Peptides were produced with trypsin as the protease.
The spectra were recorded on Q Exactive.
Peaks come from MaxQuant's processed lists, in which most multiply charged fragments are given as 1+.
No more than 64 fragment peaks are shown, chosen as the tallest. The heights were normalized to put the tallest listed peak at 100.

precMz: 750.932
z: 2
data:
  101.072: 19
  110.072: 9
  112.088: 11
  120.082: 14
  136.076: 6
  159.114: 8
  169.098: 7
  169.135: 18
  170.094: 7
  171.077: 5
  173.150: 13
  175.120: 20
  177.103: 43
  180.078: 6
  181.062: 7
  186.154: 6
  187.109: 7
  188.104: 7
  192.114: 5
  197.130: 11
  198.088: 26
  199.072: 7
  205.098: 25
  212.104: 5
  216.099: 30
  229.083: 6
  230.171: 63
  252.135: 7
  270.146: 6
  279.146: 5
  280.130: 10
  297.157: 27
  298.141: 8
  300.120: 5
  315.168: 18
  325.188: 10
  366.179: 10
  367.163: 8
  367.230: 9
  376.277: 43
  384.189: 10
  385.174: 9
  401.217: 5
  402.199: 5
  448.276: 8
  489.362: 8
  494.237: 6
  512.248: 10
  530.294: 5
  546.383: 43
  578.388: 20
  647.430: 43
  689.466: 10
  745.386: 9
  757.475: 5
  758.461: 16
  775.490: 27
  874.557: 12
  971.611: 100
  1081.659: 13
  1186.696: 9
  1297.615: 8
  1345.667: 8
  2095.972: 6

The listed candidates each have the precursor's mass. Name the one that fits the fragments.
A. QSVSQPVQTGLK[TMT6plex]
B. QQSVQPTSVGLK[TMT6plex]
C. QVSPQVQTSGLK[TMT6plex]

A

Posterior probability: 99%
Fragment annotation: 101.07 -> a1, 159.11 -> int(SV-CO), 169.10 -> int(SV-H2O), 169.14 -> int(PV-CO), 187.11 -> int(SV), 188.10 -> a2, 197.13 -> int(PV), 198.09 -> b2-H2O, 199.07 -> b2-NH3, 216.10 -> b2, 230.17 -> intact tag, 297.16 -> b3-H2O, 298.14 -> b3-NH3, 315.17 -> b3, 325.19 -> int(QPV), 376.28 -> y1, 384.19 -> b4-H2O, 385.17 -> b4-NH3, 402.20 -> b4, 489.36 -> y2, 512.25 -> b5-H2O, 546.38 -> y3, 647.43 -> y4, 757.48 -> y5-H2O, 758.46 -> y5-NH3, 775.49 -> y5, 874.56 -> y6, 971.61 -> y7, 1081.66 -> y8-H2O, 1186.70 -> y9